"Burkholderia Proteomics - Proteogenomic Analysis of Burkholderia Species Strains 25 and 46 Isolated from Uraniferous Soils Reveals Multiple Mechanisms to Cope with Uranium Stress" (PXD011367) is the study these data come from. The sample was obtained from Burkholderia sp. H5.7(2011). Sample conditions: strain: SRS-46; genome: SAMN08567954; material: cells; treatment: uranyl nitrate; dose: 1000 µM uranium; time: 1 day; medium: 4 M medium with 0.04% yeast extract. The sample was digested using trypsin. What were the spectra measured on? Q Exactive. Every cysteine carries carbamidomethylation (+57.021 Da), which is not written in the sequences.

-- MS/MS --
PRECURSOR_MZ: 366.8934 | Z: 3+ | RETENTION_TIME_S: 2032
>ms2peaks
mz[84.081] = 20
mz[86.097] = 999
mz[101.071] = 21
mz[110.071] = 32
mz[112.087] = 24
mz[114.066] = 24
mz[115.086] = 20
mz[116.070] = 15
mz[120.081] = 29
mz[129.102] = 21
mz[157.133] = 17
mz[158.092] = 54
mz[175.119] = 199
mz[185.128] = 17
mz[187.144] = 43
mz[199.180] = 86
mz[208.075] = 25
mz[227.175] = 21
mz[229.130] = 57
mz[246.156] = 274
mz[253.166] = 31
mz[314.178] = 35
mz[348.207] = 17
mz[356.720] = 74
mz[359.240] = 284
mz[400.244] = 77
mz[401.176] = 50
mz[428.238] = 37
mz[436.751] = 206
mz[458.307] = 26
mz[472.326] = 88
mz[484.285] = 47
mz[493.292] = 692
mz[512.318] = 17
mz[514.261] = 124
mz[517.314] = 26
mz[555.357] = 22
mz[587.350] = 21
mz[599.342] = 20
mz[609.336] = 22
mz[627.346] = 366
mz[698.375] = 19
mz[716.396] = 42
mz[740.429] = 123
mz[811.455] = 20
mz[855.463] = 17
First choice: ILREDLLAR
Conf.: 99%
Mods: none
Formula: C48H87N15O14
Calculated monoisotopic mass: 1097.6557 Da
Precursor error: +2.4 ppm
Explained intensity: 87%
Backbone bonds with an ion: 8 of 8
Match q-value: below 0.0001
Observed mass: 1097.658 Da
Matched peaks: 175.119 y1 | 246.156 y2 | 359.240 y3 | 472.326 y4 | 587.350 y5 | 716.396 y6 | 436.751 y7 2+ | 493.292 y8 2+ | 227.175 b2 | 512.318 b4 | 627.346 b5 | 314.178 b5 2+ | 740.429 b6 | 158.092 y1-NH3 | 229.130 y2-NH3 | 855.463 y7-NH3 | 428.238 y7-NH3 2+ | 484.285 y8-H2O 2+ | 609.336 b5-H2O | 199.180 a2 | 157.133 internal LA-CO | 185.128 internal LA | 401.176 internal RED | 514.261 internal LRED | 86.097 Imm-L/I | 112.087 Imm-R-NH3